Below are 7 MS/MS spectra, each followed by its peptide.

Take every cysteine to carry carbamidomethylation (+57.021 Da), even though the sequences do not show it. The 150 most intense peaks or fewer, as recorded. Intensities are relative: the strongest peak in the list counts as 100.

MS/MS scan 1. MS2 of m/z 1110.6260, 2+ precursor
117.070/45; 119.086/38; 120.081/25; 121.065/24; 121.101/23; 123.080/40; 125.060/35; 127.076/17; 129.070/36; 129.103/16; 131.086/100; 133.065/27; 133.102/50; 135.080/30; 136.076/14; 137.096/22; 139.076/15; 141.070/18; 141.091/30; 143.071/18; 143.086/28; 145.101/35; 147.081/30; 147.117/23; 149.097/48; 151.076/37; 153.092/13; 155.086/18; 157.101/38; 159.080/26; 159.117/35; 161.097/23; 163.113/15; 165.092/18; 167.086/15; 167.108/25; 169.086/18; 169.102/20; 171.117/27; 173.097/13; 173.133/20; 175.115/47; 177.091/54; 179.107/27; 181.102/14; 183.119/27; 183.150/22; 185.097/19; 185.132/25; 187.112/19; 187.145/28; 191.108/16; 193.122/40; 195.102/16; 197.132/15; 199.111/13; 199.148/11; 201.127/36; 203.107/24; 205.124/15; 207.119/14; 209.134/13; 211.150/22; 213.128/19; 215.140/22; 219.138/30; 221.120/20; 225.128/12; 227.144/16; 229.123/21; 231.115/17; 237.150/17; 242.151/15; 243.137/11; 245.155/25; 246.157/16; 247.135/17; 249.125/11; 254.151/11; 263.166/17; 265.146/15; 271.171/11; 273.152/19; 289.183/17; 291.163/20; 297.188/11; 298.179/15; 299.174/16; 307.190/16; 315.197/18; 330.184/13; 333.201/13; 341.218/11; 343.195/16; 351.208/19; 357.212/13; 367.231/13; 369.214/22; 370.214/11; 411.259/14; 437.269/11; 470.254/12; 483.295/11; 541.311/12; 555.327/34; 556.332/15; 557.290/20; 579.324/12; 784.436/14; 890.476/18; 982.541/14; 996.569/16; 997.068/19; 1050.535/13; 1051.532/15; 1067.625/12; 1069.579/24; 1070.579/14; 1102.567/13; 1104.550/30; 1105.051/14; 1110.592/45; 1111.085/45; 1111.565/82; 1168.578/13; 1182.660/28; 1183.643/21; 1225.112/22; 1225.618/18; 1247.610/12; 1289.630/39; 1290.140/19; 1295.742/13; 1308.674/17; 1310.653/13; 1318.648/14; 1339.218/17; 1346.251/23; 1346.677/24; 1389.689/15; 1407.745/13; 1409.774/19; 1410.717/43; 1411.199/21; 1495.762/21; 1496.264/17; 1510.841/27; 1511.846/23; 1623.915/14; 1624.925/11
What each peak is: 470.25 is y3, 557.29 is y4, 982.54 is y8, 1069.58 is y9, 1182.66 is y10, 1295.74 is y11, 1409.77 is y12, 1510.84 is y13, 1623.92 is y14, 996.57 is y18 2+, 129.10 is y1-H2O, 201.13 is a2, 298.18 is a3, 997.07 is y18 2+ isotope, 1070.58 is y9 isotope, 1511.85 is y13 isotope, 1624.93 is y14 isotope
Possible identities:
1. EVPLSALTNILSAQLISHWK (confidence 90%)
Theoretical neutral mass: 2219.2314 Da; Error: +2.7 ppm; Intensity explained: 10%; Organism: Homo sapiens; Observed mass: 2219.237 Da

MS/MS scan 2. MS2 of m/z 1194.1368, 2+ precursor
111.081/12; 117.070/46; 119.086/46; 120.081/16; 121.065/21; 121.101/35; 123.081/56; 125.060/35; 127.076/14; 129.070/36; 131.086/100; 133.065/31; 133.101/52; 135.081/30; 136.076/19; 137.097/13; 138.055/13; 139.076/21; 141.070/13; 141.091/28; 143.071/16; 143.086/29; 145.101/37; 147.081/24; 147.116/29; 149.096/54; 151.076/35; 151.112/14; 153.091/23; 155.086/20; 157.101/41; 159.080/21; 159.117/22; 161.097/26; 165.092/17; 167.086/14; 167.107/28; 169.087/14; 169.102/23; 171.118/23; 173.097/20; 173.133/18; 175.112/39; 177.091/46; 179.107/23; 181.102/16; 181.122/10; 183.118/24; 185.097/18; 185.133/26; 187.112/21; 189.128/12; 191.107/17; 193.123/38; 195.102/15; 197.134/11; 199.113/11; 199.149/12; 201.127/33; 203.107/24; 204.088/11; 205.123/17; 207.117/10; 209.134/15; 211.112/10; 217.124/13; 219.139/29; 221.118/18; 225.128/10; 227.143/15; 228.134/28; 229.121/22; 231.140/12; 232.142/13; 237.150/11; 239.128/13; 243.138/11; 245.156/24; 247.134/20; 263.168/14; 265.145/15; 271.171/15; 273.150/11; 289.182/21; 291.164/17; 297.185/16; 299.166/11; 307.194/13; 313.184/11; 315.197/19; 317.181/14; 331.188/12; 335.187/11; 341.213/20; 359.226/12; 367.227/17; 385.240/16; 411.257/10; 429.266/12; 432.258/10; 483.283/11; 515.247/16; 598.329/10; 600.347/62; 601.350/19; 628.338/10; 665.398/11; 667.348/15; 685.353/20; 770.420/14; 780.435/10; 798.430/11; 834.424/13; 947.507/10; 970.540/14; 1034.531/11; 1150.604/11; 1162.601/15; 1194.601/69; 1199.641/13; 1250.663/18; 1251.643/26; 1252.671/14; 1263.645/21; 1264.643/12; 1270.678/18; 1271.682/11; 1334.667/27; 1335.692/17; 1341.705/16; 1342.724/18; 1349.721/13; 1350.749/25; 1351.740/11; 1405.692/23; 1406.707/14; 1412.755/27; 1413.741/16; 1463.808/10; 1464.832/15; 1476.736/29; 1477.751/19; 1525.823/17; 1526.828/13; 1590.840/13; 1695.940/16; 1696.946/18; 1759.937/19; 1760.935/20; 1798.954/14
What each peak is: 232.14 is y2, 432.26 is y4, 600.35 is y6, 834.42 is y8, 947.51 is y9, 1034.53 is y10, 1162.60 is y11, 1263.65 is y12, 1334.67 is y13, 1405.69 is y14, 1476.74 is y15, 1759.94 is y18, 229.12 is b2, 515.25 is b6, 628.34 is b7, 685.35 is b8, 798.43 is b9, 770.42 is y8-CH4SO, 1199.64 is y12-CH4SO, 1270.68 is y13-CH4SO, 1341.71 is y14-CH4SO, 1412.76 is y15-CH4SO, 1695.94 is y18-CH4SO, 211.11 is b2-H2O, 667.35 is b8-H2O, 780.44 is b9-H2O, 201.13 is a2, 601.35 is y6 isotope, 1264.64 is y12 isotope, 1271.68 is y13-CH4SO isotope, 1406.71 is y14 isotope, 1477.75 is y15 isotope, 1696.95 is y18-CH4SO isotope, 1760.94 is y18 isotope
Possible identities:
1. DLSAAGIGLLAAATQSLSM[Oxidation]PASLGR (confidence 90%)
Theoretical neutral mass: 2386.2526 Da; Error: +2.7 ppm; Intensity explained: 20%; Organism: Homo sapiens; Observed mass: 2386.259 Da

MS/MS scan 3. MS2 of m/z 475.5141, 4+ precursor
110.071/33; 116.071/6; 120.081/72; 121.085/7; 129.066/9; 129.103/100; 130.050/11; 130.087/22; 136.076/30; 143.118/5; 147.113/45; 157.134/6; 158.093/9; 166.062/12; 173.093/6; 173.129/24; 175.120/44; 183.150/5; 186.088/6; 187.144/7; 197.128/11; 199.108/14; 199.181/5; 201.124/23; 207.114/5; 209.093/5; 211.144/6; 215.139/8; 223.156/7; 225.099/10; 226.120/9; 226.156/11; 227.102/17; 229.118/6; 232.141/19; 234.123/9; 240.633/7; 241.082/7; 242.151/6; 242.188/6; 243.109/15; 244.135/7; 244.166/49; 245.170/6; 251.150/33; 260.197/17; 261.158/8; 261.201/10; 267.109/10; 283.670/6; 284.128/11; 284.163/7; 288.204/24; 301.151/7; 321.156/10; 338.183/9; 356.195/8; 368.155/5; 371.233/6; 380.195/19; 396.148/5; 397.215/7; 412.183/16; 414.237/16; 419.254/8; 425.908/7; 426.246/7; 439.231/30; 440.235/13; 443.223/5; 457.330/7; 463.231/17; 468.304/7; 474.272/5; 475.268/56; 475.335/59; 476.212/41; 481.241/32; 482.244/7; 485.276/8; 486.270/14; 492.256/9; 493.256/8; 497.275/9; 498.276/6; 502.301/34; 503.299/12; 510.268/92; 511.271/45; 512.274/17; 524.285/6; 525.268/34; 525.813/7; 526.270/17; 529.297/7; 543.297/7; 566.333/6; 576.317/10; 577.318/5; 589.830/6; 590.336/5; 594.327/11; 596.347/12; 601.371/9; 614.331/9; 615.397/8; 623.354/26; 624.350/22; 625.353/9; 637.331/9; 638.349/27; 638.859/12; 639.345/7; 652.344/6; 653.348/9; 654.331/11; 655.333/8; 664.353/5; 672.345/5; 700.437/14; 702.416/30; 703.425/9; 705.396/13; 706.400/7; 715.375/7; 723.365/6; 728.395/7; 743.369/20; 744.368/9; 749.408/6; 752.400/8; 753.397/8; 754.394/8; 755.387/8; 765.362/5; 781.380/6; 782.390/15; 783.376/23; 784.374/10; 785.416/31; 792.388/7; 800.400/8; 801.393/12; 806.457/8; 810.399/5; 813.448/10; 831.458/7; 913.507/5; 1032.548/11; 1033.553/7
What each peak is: 147.11 is y1, 244.17 is y2, 623.35 is y5, 251.15 is y6 3+, 589.83 is y11 2+, 638.35 is y12 2+, 425.91 is y12 3+, 211.14 is b2, 397.22 is b4, 525.27 is b5, 638.86 is b13 2+, 129.10 is y1-H2O, 130.09 is y1-NH3, 226.16 is y2-H2O, 183.15 is a2, 497.28 is a5, 110.07 is imm. H, 245.17 is y2 isotope, 498.28 is a5 isotope, 526.27 is b5 isotope, 590.34 is y11 2+ isotope
Possible identities:
1. LPEGQVPEGAGLKEHLPK (confidence 90%)
Theoretical neutral mass: 1898.0262 Da; Error: +0.6 ppm; Intensity explained: 22%; Organism: Homo sapiens; Observed mass: 1898.027 Da

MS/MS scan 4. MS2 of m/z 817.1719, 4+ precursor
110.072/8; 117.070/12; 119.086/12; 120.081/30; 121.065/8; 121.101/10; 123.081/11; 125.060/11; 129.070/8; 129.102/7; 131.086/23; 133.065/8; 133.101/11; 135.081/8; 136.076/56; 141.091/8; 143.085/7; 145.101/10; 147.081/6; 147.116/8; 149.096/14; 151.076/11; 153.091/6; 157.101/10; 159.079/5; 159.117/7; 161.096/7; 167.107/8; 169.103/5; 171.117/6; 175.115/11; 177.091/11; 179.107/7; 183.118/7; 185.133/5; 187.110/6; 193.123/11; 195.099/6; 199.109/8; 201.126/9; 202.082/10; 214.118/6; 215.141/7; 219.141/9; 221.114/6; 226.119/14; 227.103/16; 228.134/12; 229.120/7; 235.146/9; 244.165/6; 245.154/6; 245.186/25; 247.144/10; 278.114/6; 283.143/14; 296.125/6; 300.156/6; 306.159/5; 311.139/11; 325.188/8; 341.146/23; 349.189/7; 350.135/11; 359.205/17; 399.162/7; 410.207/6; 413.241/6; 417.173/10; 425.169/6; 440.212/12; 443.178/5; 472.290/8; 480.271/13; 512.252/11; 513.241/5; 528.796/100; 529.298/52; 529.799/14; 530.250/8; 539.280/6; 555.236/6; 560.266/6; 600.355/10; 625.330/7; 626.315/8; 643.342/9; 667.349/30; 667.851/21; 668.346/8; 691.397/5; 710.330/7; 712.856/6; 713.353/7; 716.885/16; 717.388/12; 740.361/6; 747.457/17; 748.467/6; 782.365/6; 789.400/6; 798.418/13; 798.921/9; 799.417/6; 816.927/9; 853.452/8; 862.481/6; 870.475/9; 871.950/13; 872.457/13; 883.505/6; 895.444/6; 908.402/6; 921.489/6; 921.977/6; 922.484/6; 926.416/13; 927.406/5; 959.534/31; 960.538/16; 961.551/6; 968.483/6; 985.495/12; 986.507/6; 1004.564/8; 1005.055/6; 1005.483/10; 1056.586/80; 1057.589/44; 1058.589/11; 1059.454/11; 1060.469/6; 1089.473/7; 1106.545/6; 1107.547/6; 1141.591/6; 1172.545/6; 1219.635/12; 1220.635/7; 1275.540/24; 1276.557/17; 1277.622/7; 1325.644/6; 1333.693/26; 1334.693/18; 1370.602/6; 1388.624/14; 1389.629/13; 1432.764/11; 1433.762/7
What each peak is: 359.21 is y3, 472.29 is y4, 747.46 is y6, 862.48 is y7, 959.53 is y8, 480.27 is y8 2+, 1056.59 is y9, 528.80 is y9 2+, 1333.69 is y12, 667.35 is y12 2+, 1432.76 is y13, 716.89 is y13 2+, 798.42 is y14 2+, 871.95 is y15 2+, 921.49 is y16 2+, 202.08 is b2, 417.17 is b4, 643.34 is b6, 870.48 is b8, 985.50 is b9, 1325.64 is b12, 228.13 is y4-NH3 2+, 399.16 is b4-H2O, 512.25 is b5-H2O, 625.33 is b6-H2O, 626.32 is b6-NH3, 740.36 is b7-NH3, 853.45 is b8-NH3, 199.11 is internal PE-CO, 214.12 is internal NV, 215.14 is internal TL, 227.10 is internal PE, 229.12 is internal LD, 247.14 is internal VF, 278.11 is internal GGY, 283.14 is internal FY-CO, 311.14 is internal FY, 341.15 is internal PEN, 410.21 is internal VFY, 440.21 is internal NLDP, 539.28 is internal PENVV, 120.08 is imm. F, 136.08 is imm. Y, 529.30 is y9 2+ isotope, 529.80 is y9 2+ 2nd isotope, 667.85 is y12 2+ isotope, 717.39 is y13 2+ isotope, 748.47 is y6 isotope, 798.92 is y14 2+ isotope, 799.42 is y14 2+ 2nd isotope, 872.46 is y15 2+ isotope, 960.54 is y8 isotope, 986.51 is b9 isotope, 1057.59 is y9 isotope, 1058.59 is y9 2nd isotope, 1334.69 is y12 isotope, 1433.76 is y13 isotope
Possible identities:
1. NSNTLLNLDPENVVFYVGGYPPDFKLPSR (confidence 99%)
Theoretical neutral mass: 3264.6455 Da; Error: +4.0 ppm; Intensity explained: 55%; Organism: Homo sapiens; Observed mass: 3264.658 Da

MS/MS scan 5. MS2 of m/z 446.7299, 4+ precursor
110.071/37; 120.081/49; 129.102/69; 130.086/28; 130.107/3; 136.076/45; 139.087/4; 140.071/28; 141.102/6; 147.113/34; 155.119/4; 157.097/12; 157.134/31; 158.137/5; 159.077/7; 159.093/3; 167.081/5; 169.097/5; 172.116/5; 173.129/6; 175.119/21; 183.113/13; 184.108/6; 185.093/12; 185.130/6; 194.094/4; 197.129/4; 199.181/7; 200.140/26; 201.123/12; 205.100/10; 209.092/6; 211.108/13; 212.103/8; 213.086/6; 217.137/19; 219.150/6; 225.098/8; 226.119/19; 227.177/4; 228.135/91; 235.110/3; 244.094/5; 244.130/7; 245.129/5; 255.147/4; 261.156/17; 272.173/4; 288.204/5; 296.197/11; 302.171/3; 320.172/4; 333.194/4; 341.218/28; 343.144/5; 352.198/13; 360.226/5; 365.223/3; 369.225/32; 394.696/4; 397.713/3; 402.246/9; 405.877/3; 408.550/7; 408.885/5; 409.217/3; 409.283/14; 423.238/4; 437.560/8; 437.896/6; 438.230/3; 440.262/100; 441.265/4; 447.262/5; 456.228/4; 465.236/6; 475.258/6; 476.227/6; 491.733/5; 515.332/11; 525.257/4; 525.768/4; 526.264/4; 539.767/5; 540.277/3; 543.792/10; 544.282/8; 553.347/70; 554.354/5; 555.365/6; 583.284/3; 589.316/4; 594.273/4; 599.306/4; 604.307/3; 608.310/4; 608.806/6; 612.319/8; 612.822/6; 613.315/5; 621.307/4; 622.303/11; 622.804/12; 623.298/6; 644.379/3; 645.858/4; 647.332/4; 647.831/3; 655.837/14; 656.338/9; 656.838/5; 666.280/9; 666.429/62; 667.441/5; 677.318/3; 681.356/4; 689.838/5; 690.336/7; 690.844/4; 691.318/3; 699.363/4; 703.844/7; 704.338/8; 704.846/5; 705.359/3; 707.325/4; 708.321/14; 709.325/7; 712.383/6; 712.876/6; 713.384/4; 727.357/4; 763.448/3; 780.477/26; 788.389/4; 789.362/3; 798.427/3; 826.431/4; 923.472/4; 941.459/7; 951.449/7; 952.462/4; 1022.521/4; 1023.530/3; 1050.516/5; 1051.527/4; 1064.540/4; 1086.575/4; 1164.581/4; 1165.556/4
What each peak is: 147.11 is y1, 261.16 is y2, 360.23 is y3, 1086.58 is y8, 543.79 is y8 2+, 612.32 is y9 2+, 408.55 is y9 3+, 655.84 is y10 2+, 437.56 is y10 3+, 712.38 is y11 2+, 475.26 is y11 3+, 129.10 is y1-H2O, 130.09 is y1-NH3, 244.13 is y2-NH3, 212.10 is b2-H2O, 213.09 is b2-NH3, 343.14 is b3-H2O, 456.23 is b4-H2O, 622.30 is b10-H2O 2+, 622.80 is b10-NH3 2+, 703.84 is b11-H2O 2+, 621.31 is internal PFYVN, 110.07 is imm. H, 120.08 is imm. F, 136.08 is imm. Y, 130.11 is y1-H2O isotope, 408.89 is y9 3+ isotope, 409.22 is y9 3+ 2nd isotope, 437.90 is y10 3+ isotope, 438.23 is y10 3+ 2nd isotope, 612.82 is y9 2+ isotope, 656.34 is y10 2+ isotope, 656.84 is y10 2+ 2nd isotope
Possible identities:
1. QTMLSHYRPFYVNK (confidence 99%)
Theoretical neutral mass: 1782.8876 Da; Error: +1.6 ppm; Intensity explained: 29%; Organism: Homo sapiens; Observed mass: 1782.890 Da

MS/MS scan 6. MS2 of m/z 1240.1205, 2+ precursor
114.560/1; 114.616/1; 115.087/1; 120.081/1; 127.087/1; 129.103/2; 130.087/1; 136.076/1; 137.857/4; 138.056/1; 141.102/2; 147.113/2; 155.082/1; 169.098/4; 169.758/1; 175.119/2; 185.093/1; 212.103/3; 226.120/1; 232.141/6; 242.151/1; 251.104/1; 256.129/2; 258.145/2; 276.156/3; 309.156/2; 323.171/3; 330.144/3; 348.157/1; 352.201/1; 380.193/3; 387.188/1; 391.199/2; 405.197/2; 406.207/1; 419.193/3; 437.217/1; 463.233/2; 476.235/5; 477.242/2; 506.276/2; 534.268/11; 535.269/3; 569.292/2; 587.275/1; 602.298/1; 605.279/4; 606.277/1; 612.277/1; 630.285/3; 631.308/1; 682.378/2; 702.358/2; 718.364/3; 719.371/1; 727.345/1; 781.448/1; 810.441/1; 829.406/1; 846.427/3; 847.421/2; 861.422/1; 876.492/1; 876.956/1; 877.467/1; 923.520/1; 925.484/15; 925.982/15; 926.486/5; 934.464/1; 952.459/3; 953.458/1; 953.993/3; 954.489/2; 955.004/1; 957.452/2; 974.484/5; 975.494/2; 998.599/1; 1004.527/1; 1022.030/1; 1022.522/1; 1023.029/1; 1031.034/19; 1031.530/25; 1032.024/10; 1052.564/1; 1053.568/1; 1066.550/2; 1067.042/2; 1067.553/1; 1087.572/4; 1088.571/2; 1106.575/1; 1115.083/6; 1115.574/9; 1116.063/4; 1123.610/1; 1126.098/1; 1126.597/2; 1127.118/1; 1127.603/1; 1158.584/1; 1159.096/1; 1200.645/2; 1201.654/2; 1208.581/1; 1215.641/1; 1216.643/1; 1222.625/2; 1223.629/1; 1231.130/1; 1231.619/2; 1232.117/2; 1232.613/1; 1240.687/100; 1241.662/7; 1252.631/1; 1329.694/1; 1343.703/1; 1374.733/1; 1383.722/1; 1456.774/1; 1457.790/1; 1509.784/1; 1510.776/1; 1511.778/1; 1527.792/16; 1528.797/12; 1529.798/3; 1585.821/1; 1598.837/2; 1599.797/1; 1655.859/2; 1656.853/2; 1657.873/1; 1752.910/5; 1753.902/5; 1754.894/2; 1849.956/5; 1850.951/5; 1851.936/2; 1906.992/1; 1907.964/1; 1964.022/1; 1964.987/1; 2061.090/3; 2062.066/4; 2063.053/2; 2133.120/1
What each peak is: 147.11 is y1, 276.16 is y2, 405.20 is y3, 476.24 is y4, 605.28 is y5, 718.36 is y6, 846.43 is y7, 974.48 is y8, 1087.57 is y9, 1200.65 is y10, 1329.69 is y11, 1527.79 is y13, 1598.84 is y14, 1655.86 is y15, 1752.91 is y16, 876.96 is y16 2+, 1849.96 is y17, 925.48 is y17 2+, 1906.99 is y18, 953.99 is y18 2+, 1964.02 is y19, 1031.03 is y20 2+, 1066.55 is y21 2+, 1115.08 is y22 2+, 1158.58 is y23 2+, 251.10 is b2, 348.16 is b3, 419.19 is b4, 630.29 is b7, 727.35 is b8, 952.46 is b11, 129.10 is y1-H2O, 130.09 is y1-NH3, 258.15 is y2-H2O, 387.19 is y3-H2O, 587.28 is y5-H2O, 829.41 is y7-NH3, 957.45 is y8-NH3, 1509.78 is y13-H2O, 1510.78 is y13-NH3, 1022.03 is y20-H2O 2+, 1106.58 is y22-NH3 2+, 330.14 is b3-H2O, 612.28 is b7-H2O, 391.20 is a4, 602.30 is a7, 1231.13 is precursor-H2O 2+, 1231.62 is precursor-NH3 2+, 127.09 is internal PG-CO, 141.10 is internal PA-CO, 155.08 is internal PG, 169.10 is internal PA, 185.09 is internal SP, 212.10 is internal PGG, 226.12 is internal APG, 242.15 is internal LQ, 256.13 is internal SPA, 309.16 is internal PGGP, 323.17 is internal PAPG, 380.19 is internal PAPGG, 406.21 is internal PGGPP, 463.23 is internal PGGPPG, 682.38 is internal PTELLQ, 136.08 is imm. Y, 477.24 is y4 isotope, 606.28 is y5 isotope, 719.37 is y6 isotope, 925.98 is y17 2+ isotope, 926.49 is y17 2+ 2nd isotope, 953.46 is b11 isotope, 954.49 is y18 2+ isotope, 975.49 is y8 isotope, 1031.53 is y20 2+ isotope, 1032.02 is y20 2+ 2nd isotope, 1067.04 is y21 2+ isotope, 1088.57 is y9 isotope, 1201.65 is y10 isotope, 1232.12 is precursor-NH3 2+ isotope, 1232.61 is precursor-NH3 2+ 2nd isotope, 1511.78 is y13-NH3 isotope, 1528.80 is y13 isotope, 1529.80 is y13 2nd isotope, 1656.85 is y15 isotope, 1753.90 is y16 isotope, 1754.89 is y16 2nd isotope, 1850.95 is y17 isotope
Possible identities:
1. YSPAPGGPPGAPTELLQQLEAEEK (confidence 99%)
Theoretical neutral mass: 2478.2278 Da; Error: -0.6 ppm; Intensity explained: 57%; Organism: Homo sapiens; Observed mass: 2478.226 Da

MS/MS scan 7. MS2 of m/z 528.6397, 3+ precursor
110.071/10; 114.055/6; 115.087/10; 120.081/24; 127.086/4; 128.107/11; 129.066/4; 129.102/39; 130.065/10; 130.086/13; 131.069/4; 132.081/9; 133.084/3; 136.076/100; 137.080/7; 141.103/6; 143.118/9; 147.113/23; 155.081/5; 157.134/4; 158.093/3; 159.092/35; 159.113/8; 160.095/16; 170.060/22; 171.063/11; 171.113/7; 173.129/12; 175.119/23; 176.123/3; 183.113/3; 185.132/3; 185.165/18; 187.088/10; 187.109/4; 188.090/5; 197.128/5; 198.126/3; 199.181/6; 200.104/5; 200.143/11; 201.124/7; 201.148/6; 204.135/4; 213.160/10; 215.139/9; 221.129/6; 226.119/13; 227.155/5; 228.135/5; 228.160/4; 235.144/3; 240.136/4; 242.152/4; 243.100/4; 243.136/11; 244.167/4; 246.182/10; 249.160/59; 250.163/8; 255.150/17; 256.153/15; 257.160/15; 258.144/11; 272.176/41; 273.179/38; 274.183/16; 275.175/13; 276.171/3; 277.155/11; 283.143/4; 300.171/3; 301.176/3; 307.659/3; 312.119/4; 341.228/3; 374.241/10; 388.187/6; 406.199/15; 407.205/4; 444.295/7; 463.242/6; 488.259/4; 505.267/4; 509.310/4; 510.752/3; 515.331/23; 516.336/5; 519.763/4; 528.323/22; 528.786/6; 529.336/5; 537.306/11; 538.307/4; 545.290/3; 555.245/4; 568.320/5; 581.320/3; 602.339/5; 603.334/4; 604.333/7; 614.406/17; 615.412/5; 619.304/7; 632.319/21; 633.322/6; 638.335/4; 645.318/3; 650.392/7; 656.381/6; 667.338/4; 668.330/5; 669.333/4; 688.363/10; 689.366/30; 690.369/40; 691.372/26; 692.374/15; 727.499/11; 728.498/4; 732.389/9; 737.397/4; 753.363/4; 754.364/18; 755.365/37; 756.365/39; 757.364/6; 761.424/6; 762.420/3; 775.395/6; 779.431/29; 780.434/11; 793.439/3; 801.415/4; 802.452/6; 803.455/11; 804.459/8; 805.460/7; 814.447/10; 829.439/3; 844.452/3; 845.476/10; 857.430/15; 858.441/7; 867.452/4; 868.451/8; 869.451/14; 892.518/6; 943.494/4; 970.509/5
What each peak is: 175.12 is y1, 444.30 is y4, 515.33 is y5, 614.41 is y6, 341.23 is b3, 488.26 is b4, 545.29 is b5, 632.32 is b6, 857.43 is b8, 970.51 is b9, 158.09 is y1-NH3, 257.16 is y2-NH3, 568.32 is b6-CH4SO, 307.66 is b6-H2O 2+, 829.44 is a8, 176.12 is y1 isotope, 516.34 is y5 isotope, 615.41 is y6 isotope, 633.32 is b6 isotope, 858.44 is b8 isotope
Possible identities:
1. RALM[Oxidation]GSPQLVAAVVR (confidence 90%)
Theoretical neutral mass: 1582.8977 Da; Error: -0.3 ppm; Intensity explained: 11%; Organism: Homo sapiens; Observed mass: 1582.897 Da

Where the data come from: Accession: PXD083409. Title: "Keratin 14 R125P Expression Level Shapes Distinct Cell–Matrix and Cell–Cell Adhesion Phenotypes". Taxon: Homo sapiens. Sample conditions: material: integrin adhesion complexes from keratinocytes; time: 72 h culture; extract: DTBP-crosslinked integrin adhesion complex isolation, in-gel trypsin digestion. Protease used: trypsin. Instrument used: Q Exactive HF.